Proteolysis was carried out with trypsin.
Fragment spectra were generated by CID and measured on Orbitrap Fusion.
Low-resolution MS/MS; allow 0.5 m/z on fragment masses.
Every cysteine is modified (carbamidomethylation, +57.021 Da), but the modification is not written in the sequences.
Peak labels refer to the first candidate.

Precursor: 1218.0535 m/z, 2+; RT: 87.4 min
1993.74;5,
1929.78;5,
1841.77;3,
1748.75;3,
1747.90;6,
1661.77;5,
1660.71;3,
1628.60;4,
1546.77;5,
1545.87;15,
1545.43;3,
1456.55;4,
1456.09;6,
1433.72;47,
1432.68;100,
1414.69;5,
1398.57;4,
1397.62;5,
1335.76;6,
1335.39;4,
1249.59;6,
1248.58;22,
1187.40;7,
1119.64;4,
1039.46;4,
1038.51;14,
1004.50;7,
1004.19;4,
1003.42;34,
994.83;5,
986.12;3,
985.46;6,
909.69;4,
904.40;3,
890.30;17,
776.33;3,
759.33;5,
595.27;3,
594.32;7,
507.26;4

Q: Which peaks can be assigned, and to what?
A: y5 = 507.26, y6 = 594.32, y6 13C = 595.27, b8 = 890.30, b9-H2O = 985.46, b9 = 1003.42, y10 = 1038.51, y10 13C = 1039.46, b11 = 1187.40, y12 = 1248.58, y12 13C = 1249.59, y13 = 1335.76, b13 = 1397.62, b13 13C = 1398.57, y14-H2O = 1414.69, y14 = 1432.68, y14 13C = 1433.72, y15 = 1545.87, y15 13C = 1546.77, y16 = 1660.71, y17 = 1747.90, y17 13C = 1748.75, b17 = 1841.77, y19 = 1993.74

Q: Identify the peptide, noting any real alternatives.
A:
* VVQDDMSDLPSPIETDVSSDASK: 0.99

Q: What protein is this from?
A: Methyl-accepting transducer domain-containing protein (AB1Y20_013149, A0AB34IMR1), residues 1732 to 1754.

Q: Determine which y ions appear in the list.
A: y5, y6, y10, y12, y13, y14, y15, y16, y17 and y19.

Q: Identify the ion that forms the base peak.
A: m/z 1432.68 is labelled y14, which refers to the last 14 residues (PSPIETDVSSDASK), charge 1+.

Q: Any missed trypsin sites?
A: Missed sites: 0.